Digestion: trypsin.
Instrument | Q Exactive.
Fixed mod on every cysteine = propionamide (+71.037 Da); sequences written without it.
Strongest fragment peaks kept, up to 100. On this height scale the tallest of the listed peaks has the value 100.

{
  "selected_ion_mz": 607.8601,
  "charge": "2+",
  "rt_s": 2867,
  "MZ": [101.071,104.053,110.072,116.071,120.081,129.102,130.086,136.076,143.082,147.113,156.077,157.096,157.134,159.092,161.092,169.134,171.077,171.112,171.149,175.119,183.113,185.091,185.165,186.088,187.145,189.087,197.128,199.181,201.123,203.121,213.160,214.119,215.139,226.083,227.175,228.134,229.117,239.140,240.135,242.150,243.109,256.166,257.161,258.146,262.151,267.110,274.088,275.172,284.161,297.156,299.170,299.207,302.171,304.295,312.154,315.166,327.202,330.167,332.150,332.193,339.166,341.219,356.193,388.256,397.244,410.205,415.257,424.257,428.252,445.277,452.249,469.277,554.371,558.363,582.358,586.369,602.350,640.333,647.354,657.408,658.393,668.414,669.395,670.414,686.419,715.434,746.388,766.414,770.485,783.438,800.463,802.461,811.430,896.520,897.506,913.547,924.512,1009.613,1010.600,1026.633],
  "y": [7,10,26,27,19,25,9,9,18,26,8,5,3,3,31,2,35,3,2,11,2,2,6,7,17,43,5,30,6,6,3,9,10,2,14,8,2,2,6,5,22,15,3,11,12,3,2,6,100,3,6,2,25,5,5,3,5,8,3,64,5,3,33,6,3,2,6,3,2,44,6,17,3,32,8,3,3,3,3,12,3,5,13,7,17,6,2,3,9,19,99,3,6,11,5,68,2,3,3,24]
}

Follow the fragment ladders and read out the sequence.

The neutral mass calculated from the precursor m/z 607.8601 and charge 2+ is 1213.706 Da.

y series, C-terminal residue first, counted from water plus a proton (19.018):
y1 147.113: +128.095 = K
y2 275.172: +128.059 = Q
y3 332.193: +57.021 = G
y4 445.277: +113.084 = L/I
y5 558.363: +113.086 = L/I
y6 686.419: +128.056 = Q
y7 800.463: +114.044 = N
y8 913.547: +113.084 = L/I
y9 1026.633: +113.086 = L/I
Beyond the last y ion, up to the whole peptide (MH+): 188.08 = a gap that fits G + M, or S + T (order open)

Here is the b series, read from the N-terminus and starting from a proton (1.007):
b2 189.087: +188.080 = a gap that fits G + M, or S + T (order open)
b3 302.171: +113.084 = L/I
b4 415.257: +113.086 = L/I

Reading, N- to C-terminus: <188.080>LLNQLLGQK (unresolved stretches are given as masses). Mass does not tell L from I, so L stands for either.

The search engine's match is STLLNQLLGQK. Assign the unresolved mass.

188.080: ST, 188.080 by calculation
Total: 1213.703 Da calculated, 1213.706 Da from the precursor.

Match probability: 0.99
Annotated peaks:
m/z 101.071: immonium Q
m/z 129.102: y1-H2O
m/z 130.086: y1-NH3
m/z 147.113: y1
m/z 161.092: a2
m/z 171.077: b2-H2O
m/z 171.112: internal LG
m/z 186.088: internal GQ
m/z 187.145: internal TL-CO
m/z 189.087: b2
m/z 197.128: internal TL-H2O
m/z 199.181: internal LL-CO
m/z 215.139: internal TL
m/z 227.175: internal LL
m/z 228.134: internal LN
m/z 242.150: internal QL
m/z 243.109: internal NQ
m/z 257.161: y2-H2O
m/z 258.146: y2-NH3
m/z 275.172: y2
m/z 284.161: b3-H2O
m/z 299.170: internal LGQ
m/z 302.171: b3
m/z 315.166: y3-NH3
m/z 332.193: y3
m/z 341.219: internal LLN
m/z 356.193: internal LNQ
m/z 397.244: b4-H2O
m/z 415.257: b4
m/z 428.252: y4-NH3
m/z 445.277: y4
m/z 469.277: internal LLNQ
m/z 558.363: y5
m/z 640.333: b6-NH3
m/z 669.395: y6-NH3
m/z 686.419: y6
m/z 783.438: y7-NH3
m/z 800.463: y7
m/z 896.520: y8-NH3
m/z 913.547: y8
m/z 1009.613: y9-NH3
m/z 1026.633: y9
Probable second peptide in the scan: GVVVAIDKDIVLVDAGLK/3 at m/z 608.70, with b2 157.096, b3 256.166, y4 388.256, y6 602.350, y7 715.434, b9 897.506